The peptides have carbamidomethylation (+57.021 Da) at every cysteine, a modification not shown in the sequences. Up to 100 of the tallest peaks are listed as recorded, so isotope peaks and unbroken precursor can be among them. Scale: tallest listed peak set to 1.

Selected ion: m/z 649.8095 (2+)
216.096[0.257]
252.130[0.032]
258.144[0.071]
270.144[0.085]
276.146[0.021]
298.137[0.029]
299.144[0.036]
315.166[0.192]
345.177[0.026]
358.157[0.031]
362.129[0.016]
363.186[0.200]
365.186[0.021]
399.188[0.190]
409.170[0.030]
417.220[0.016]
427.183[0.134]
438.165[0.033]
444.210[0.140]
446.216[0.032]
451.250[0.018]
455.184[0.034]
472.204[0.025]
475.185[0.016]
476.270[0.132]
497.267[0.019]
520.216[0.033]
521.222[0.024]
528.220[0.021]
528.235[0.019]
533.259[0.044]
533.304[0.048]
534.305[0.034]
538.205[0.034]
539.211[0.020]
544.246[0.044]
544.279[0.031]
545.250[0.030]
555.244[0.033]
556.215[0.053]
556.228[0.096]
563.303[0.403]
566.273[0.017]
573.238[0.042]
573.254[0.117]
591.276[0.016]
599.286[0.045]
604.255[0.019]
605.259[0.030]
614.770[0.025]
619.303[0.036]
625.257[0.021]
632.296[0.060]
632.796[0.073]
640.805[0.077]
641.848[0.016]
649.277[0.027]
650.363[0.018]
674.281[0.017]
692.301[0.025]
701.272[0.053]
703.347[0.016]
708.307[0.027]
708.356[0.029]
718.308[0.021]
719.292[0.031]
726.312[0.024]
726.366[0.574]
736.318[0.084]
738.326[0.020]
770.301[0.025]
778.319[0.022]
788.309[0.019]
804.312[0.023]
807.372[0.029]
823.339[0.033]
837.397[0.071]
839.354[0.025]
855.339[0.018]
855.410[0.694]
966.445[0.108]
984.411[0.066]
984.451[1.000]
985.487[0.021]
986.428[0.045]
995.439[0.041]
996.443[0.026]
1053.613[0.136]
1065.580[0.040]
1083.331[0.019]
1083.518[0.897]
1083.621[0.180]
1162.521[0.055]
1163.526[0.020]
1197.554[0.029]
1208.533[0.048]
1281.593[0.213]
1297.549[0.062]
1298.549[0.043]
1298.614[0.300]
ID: TNVEEYSISEK
Confidence: confident, 99%
PTMs: none | Molecular formula: C55H87N13O23 | Mass error: +0.5 ppm | Matched intensity: 68% | Bond coverage: 8 of 10 | Protein: Glutathione peroxidase (CCNA_02273, A0A0H3CBN3) | Protein's organism: Caulobacter vibrioides
Explained peaks: y3 363.19 | y4 476.27 | y5 563.30 | y6 726.37 | y7 855.41 | y8 984.45 | y9 1083.52 | y10 1197.55 | y10^2 599.29 | b2 216.10 | b3 315.17 | b4 444.21 | b5 573.25 | b6 736.32 | b7 823.34 | y2-H2O 258.14 | y3-H2O 345.18 | y6-H2O 708.36 | y7-H2O 837.40 | y8-H2O 966.45 | y9-H2O^2 533.26 | b3-NH3 298.14 | b4-NH3 427.18 | b5-H2O 555.24 | b5-NH3 556.23 | b6-H2O 718.31 | b6-NH3 719.29 | prec-H2O^2 640.81 | prec 1298.61 | int NVEE 472.20 | int VEEY 521.22

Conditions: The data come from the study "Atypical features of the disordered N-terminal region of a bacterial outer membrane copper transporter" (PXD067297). The specimen is from Caulobacter vibrioides NA1000. Recorded for this sample: strain: NA1000; medium: PYE. The peptides come from proteins digested with trypsin. Spectrometer: timsTOF Pro.